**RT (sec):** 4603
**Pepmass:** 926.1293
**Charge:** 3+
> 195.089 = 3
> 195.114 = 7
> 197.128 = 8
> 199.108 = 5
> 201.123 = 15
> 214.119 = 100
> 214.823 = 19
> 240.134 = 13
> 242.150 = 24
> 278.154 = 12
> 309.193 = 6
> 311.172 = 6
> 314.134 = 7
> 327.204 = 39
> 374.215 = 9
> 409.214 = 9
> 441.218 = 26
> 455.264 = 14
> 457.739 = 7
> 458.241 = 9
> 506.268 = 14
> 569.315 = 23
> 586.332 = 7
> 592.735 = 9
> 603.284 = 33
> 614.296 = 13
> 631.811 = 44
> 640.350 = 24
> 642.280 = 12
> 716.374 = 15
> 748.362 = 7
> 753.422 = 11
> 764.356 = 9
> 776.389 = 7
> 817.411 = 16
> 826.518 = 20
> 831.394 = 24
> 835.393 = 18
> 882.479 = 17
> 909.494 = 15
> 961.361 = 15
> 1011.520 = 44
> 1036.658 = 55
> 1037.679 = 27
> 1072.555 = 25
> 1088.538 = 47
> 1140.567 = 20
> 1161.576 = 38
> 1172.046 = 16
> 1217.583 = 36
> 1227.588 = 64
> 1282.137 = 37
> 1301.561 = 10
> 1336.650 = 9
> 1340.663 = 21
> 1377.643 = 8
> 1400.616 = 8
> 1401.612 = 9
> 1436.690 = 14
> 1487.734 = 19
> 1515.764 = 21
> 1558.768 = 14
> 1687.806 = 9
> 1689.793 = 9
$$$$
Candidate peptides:
- NVLQFTEEKEAFISEEEIAKYMK (confident)
Modifications: none | Formula: C125H194N28O41S | Monoisotopic mass: 2775.3677 Da | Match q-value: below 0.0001 | Source protein: Chromosome alignment-maintaining phosphoprotein 1 (Champ1, Q8K327) | Taxon: Mus musculus | Measured neutral mass: 2775.366 Da
Fragment assignments: 201.123 (internal IS) | 214.119 (b2) | 242.150 (internal LQ) | 278.154 (y2) | 309.193 (b3-H2O) | 327.204 (b3) | 441.218 (y3) | 455.264 (b4) | 506.268 (y8++) | 569.315 (y4) | 614.296 (y10++) | 640.350 (y5) | 753.422 (y6) | 882.479 (y7) | 1011.520 (y8) | 1140.567 (y9) | 1161.576 (y19++) | 1227.588 (y10) | 1282.137 (y21++) | 1340.663 (y11) | 1436.690 (b12) | 1487.734 (y12) | 1558.768 (y13) | 1687.806 (y14)

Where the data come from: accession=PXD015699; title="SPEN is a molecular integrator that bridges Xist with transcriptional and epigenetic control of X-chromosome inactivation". Sample from Mus musculus. The study asks how the Xist-binding protein SPEN mediates gene silencing during X-chromosome loss of activity in mouse embryos and embryonic stem cells. Proteomics after GFP-trap pull-down from nuclear extracts was used to identify protein partners of SPEN's SPOC domain. Recorded for this sample: material: nuclear extract; extract: GFP-trap immunoprecipitate. The digesting enzyme was trypsin. Fragmentation: HCD; instrument: Q Exactive HF-X.